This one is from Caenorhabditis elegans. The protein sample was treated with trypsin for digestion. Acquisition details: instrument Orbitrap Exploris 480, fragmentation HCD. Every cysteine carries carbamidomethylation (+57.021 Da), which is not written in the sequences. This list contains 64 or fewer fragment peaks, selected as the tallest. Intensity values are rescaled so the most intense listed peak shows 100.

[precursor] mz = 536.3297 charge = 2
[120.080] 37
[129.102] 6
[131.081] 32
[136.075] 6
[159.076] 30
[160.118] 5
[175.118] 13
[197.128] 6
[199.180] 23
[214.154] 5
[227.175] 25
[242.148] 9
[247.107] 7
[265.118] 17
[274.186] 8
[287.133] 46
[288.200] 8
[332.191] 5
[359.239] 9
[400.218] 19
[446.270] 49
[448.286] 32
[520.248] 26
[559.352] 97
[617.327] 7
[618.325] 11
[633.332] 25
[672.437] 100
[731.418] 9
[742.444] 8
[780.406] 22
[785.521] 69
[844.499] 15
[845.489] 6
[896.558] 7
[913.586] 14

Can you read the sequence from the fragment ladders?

The 2+ precursor at m/z 536.3297 corresponds to a neutral mass of 1070.645 Da.

With water plus a proton (19.018) as the starting point, the y ladder from the C-terminus reads:
y1 175.118: +156.100 = R
y2 288.200: +113.082 = L/I
y3 359.239: +71.039 = A
y4 446.270: +87.031 = S
y5 559.352: +113.082 = L/I
y6 672.437: +113.085 = L/I
y7 785.521: +113.084 = L/I
y8 913.586: +128.065 = Q
Last y ion to whole peptide (MH+): 158.07 = a gap (could be A + S, or G + T, in either order)

The b ladder begins at 1.007 (a proton) and is read from the N-terminus:
b2 159.076: +158.069 = a gap (could be A + S, or G + T, in either order)
b3 287.133: +128.057 = Q
b4 400.218: +113.085 = L/I

From these steps alone: [gap 158.069]QLLLSALR. L stands for leucine or isoleucine, which have the same mass.

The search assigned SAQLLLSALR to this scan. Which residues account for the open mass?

- SA: calculated 158.069, observed 158.069
Total: 1070.645 Da calculated, 1070.645 Da from the precursor.

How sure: 99%
Fragment annotation:
ion	m/z
a2	131.081
b2	159.076
y1	175.118
internal LL-CO	199.180
internal QL-CO	214.154
internal LL	227.175
internal QL	242.148
b3	287.133
y2	288.200
y3	359.239
b4	400.218
y4	446.270
y8-H2O²⁺	448.286
y5	559.352
y6	672.437
y7	785.521
y8-NH3	896.558
y8	913.586